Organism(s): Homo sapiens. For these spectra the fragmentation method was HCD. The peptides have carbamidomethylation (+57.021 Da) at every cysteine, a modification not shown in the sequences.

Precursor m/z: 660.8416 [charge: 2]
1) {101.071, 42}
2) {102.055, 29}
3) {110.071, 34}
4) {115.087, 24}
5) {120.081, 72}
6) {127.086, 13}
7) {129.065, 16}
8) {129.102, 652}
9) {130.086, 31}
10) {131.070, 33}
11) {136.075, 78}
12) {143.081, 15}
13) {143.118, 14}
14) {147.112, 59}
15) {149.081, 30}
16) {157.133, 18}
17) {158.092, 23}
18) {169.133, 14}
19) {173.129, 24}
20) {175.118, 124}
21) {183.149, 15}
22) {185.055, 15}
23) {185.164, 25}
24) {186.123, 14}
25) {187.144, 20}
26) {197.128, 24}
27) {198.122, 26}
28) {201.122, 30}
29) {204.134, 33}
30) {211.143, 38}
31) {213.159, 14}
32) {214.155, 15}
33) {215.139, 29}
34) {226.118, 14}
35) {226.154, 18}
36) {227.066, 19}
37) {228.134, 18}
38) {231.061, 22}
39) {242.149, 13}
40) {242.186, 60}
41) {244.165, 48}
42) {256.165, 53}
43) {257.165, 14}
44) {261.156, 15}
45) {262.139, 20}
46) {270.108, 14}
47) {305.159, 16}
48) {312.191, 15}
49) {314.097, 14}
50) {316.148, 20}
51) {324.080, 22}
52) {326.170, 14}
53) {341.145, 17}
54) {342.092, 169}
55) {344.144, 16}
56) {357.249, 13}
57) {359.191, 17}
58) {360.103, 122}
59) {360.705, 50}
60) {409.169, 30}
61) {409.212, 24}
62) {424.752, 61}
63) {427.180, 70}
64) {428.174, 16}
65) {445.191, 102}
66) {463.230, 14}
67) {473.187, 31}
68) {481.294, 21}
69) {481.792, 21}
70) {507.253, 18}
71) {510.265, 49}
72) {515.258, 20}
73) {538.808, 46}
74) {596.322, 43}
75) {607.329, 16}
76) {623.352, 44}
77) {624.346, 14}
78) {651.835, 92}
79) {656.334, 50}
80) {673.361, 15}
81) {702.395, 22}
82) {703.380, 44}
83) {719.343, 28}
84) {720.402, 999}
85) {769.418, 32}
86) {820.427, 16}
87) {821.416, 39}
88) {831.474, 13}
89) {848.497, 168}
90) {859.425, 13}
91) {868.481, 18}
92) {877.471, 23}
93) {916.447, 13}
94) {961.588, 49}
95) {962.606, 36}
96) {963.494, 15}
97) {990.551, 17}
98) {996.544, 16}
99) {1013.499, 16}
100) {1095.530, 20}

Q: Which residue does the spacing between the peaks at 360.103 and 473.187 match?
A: The difference is 113.084, which corresponds to leucine or isoleucine (L/I), residue mass 113.084.

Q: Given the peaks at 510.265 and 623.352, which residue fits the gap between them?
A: The peaks are 113.087 apart, matching leucine or isoleucine (L/I) with residue mass 113.084.

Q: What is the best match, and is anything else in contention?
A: EN[Deamidated]DIKPLTSFR
Confidence: 99%
Competing matches: none

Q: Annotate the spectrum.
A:
y6+: 720.40
b3-H2O+: 342.09
y7+: 848.50
y1+: 175.12
b3+: 360.10
a4+: 445.19
precursor-H2O++: 651.84
immonium F: 120.08
y7++: 424.75
internal IK: 242.19
y6++: 360.71
y4+: 510.27
y8+: 961.59
y9++: 538.81
y6-NH3+: 703.38
y5+: 623.35
y10++: 596.32
internal PL: 211.14
b4+: 473.19
internal LT: 215.14
a1+: 102.06
internal LT-H2O: 197.13
y1-NH3+: 158.09
internal N[Deamidated]D: 231.06
y6-H2O+: 702.40
y8++ iso1: 481.79
y8++: 481.29
internal LT-CO: 187.14
b2-H2O+: 227.07
internal KP: 226.15
y2-NH3+: 305.16
internal N[Deamidated]DI: 344.14
internal PLT: 312.19
internal PL-CO: 183.15
y7-NH3+: 831.47